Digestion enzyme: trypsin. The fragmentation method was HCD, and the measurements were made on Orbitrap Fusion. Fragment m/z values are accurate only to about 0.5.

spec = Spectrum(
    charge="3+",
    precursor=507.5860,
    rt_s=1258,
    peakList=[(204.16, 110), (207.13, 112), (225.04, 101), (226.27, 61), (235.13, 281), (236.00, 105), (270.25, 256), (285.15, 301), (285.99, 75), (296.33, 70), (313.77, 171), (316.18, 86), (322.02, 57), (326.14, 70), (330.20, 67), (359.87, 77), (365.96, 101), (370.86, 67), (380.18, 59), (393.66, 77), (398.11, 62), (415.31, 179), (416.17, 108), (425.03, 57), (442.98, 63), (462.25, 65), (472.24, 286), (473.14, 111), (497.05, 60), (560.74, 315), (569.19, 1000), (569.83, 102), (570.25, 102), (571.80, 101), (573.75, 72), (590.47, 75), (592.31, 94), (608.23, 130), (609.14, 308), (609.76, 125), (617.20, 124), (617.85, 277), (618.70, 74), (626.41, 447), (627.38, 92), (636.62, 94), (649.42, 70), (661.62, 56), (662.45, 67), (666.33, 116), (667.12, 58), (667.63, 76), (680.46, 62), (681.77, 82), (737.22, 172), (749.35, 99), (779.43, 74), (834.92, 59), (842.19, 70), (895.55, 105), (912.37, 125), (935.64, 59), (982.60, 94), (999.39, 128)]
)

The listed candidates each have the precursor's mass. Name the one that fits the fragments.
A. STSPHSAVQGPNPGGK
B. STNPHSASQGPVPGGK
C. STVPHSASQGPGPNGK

C; STVPHSASQGPGPNGK.

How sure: almost certain
Fragment assignments: y2 204.16 | b3-H2O 270.25 | y6²⁺ 285.15 | y7²⁺ 313.77 | y4 415.31 | y5 472.24 | y5 M+1 473.14 | y6 569.19 | y7-H2O or y13-H2O²⁺ 608.23 | b6 609.14 | y13²⁺ 617.20 | y7 626.41 | y7 M+1 627.38 | b7 680.46 | b8-H2O 749.35 | b9 895.55 | y10 912.37 | y11 999.39